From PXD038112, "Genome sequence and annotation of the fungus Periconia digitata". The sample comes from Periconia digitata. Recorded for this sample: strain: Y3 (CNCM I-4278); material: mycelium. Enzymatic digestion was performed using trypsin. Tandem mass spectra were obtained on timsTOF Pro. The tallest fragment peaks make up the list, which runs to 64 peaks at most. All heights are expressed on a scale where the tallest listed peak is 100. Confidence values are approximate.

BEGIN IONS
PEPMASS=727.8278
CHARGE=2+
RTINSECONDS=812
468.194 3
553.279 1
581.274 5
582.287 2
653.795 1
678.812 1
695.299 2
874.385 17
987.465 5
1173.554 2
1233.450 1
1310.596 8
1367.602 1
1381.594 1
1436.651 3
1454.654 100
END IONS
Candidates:
1. SGHWLPQEEESR (confidence 90%)
PTMs: none
Formula: C62H91N19O22
Calculated monoisotopic mass: 1453.6586 Da
Precursor mass error: -12.1 ppm
Cleavages seen: 5 of 11
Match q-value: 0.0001
Protein: AB hydrolase-1 domain-containing protein (PDIGIT_LOCUS6891, A0A9W4UCT0)
Neutral mass: 1453.641 Da
Order taken from the database: P6-R12
What each peak is: 468.194 [b4+], 553.279 [a5+], 581.274 [b5+], 874.385 [y7+], 987.465 [y8+], 1173.554 [y9+], 1310.596 [y10+], 1367.602 [y11+], 1454.654 [precursor+]